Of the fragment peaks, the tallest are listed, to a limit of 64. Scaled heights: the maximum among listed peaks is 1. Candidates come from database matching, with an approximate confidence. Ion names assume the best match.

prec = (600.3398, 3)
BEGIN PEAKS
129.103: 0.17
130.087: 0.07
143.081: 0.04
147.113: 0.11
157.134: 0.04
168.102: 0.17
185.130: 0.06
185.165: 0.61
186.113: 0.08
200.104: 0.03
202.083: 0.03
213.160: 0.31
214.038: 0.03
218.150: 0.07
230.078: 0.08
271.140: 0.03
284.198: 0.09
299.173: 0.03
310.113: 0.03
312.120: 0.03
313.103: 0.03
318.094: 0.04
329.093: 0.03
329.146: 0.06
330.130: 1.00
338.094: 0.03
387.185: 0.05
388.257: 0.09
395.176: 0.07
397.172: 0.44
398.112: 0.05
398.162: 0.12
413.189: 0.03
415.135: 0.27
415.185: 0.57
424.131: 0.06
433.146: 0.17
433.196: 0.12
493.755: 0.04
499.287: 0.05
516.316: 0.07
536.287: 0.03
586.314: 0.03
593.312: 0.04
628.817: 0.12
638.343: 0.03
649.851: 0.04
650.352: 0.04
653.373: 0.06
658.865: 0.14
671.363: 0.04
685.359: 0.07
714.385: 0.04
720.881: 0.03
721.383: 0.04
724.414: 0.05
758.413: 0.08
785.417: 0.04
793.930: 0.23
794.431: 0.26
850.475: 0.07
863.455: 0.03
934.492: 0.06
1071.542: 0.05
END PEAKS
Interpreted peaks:
147.113  y1 +K
218.150  y2 +A
388.257  y4 +GL
516.316  y5 +Q
653.373  y6 +H
724.414  y7 +A
658.865  y12²⁺
758.413  y14²⁺ +AQ
793.930  y15²⁺ +A
213.160  b2 +VL
284.198  b3 +A
129.103  y1-H2O
130.087  y1-NH3
499.287  y5-NH3
650.352  y12-NH3²⁺
714.385  y13-NH3²⁺
785.417  y15-NH3²⁺
185.165  a2
271.140  internal AAQ
299.173  internal QGL
593.312  internal PRNPQ
794.431  y15²⁺+i
Top hit: VLAAQPRNPQAHQGLAK (prob. 0.99)
PTMs: none; Calculated mass: 1797.9962 Da; Precursor error: +0.8 ppm; Explained intensity: 38%; Cleavages seen: 9 of 16; Protein: Uncharacterized protein (NITMOv2_1002, A0A0K2G9A6); Position in protein: 159-175; Protein's organism: Nitrospira moscoviensis; Residues whose order the peaks leave open: V1-L2, A4-Q5, P6-Q10, G14-L15

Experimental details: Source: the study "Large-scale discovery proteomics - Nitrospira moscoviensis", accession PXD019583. Origin (species): Nitrospira moscoviensis. Experimental condition: strain: M-1; genome: NZ_CP011801.1; material: cells; medium: NOB mineral salts medium with nitrite; setting: membrane bioreactor, steady state; extract: membrane protein fraction (DDM solubilised). The digestion used trypsin. Which instrument? Q Exactive.